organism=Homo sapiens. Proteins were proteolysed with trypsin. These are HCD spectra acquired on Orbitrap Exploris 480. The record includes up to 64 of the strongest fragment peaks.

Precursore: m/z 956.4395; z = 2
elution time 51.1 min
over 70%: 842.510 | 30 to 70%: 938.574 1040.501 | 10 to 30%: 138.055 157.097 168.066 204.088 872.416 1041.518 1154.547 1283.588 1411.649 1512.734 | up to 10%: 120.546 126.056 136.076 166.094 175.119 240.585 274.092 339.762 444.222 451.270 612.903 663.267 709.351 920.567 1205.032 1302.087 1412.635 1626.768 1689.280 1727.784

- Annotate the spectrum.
  1040.50  y(8)
1154.55  y(9)
1283.59  y(10)
1411.65  y(11)
157.10  a(2)
872.42  y(6)
175.12  y(1)
709.35  y(5)
136.08  immonium Y
451.27  y(3)
1727.78  y(14)

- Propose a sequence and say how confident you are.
  1) SPTNTQENPAYEEYIR (confidence 99%)

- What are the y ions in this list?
  y1, y3, y5, y6, y8, y9, y10, y11 and y14.